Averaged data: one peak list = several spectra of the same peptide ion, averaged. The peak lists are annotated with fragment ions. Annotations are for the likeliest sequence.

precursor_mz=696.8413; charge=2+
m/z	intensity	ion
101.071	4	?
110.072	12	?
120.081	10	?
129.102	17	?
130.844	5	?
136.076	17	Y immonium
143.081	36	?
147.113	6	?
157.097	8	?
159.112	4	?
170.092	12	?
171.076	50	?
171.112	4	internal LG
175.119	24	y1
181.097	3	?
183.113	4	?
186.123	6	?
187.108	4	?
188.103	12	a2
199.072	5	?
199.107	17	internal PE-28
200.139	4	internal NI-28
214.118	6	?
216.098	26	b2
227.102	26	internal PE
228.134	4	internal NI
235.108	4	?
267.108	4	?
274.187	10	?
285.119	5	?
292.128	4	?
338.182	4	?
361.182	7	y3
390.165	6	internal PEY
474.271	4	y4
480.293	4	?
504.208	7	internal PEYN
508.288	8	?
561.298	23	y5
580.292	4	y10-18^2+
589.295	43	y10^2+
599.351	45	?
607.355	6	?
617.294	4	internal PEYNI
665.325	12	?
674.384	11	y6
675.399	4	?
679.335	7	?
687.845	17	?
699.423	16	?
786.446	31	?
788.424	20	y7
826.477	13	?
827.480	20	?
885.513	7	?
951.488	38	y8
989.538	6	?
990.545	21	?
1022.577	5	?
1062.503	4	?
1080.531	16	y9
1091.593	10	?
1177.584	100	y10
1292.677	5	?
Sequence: GT[Carbamidomethyl]PEYNISLGER - 99%
Modified residues: carbamidomethylation on T2; Elemental formula: C59H93N17O22; Matched intensity: 47%; Protein match: Peptidoglycan-associated lipoprotein (pal, P0A912); Location: 113-124; Taxon: Escherichia coli

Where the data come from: The sample comes from Escherichia coli. Dissociation method: HCD.